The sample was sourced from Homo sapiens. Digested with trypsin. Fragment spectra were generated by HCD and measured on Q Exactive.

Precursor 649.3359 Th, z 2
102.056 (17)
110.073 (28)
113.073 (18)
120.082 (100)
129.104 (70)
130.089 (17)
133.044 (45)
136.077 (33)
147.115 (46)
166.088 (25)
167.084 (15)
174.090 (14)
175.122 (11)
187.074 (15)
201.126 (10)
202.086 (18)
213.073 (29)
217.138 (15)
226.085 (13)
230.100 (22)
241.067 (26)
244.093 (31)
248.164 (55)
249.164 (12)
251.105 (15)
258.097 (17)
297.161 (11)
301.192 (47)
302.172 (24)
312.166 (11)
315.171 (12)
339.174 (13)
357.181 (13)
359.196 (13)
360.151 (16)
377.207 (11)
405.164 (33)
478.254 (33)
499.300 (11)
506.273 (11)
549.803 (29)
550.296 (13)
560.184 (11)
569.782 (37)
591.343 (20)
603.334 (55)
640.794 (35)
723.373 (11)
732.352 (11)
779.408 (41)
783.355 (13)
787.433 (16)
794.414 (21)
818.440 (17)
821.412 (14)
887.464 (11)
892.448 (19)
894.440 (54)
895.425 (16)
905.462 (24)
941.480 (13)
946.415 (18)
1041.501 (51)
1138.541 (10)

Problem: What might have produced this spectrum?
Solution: ENLFATTGYPGK
Match probability: 99%

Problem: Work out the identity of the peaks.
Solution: 147.115 -> y1 +K, 301.192 -> y3 +PG, 723.373 -> y7, 794.414 -> y8 +A, 941.480 -> y9 +F, 244.093 -> b2 +EN, 357.181 -> b3 +L, 129.104 -> y1-H2O, 130.089 -> y1-NH3, 226.085 -> b2-H2O, 339.174 -> b3-H2O, 102.056 -> a1, 120.082 -> F immonium, 136.077 -> Y immonium

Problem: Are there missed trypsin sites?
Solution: None.